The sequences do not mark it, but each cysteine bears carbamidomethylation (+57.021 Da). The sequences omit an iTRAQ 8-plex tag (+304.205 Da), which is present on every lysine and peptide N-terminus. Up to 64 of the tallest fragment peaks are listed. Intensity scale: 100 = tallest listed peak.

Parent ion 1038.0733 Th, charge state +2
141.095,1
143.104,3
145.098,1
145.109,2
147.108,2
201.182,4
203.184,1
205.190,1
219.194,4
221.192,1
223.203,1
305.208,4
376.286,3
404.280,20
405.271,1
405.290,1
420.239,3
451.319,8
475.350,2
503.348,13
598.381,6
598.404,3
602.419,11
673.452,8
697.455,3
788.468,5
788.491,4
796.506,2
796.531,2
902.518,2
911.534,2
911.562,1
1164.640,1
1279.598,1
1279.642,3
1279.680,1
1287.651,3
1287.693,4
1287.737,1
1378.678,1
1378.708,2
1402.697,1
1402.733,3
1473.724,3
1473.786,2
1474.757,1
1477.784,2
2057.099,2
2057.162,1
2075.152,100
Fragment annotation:
451.319,y1+ +K
598.381,y2+ +F
697.455,y3+ +V
796.531,y4+ +V
911.562,y5+ +D
1287.693,y8+ +NFD
1402.733,y9+ +N(deam)
1473.724,y10+ +A
404.280,b1+ +V
503.348,b2+ +V
602.419,b3+ +V
673.452,b4+ +A
788.491,b5+ +N(deam)
902.518,b6+ +N
1164.640,b8+ +FD
1279.642,b9+ +D
1378.708,b10+ +V
1477.784,b11+ +V
376.286,a1+
475.350,a2+
2075.152,precursor+
305.208,tag ion
405.290,b1+ 13C
Assignment: VVVAN(deam)NFDDVVFK
Probability correct: 0.99
Modifications: deamidation on N5; Chemical formula: C82[13C]14H151N21[15N]2O27; Mass error: -11.5 ppm; Explained intensity: 79%; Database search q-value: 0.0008; Species: Arachis hypogaea; Neutral mass: 2074.132 Da

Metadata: The sample comes from Arachis hypogaea. Conditions of this sample: run type: fraction series; material: shell; extract: high-pH reversed-phase peptide fraction; itraq channels: mixed treatment conditions. The enzyme used for digestion was trypsin. Acquisition was done on TripleTOF 5600.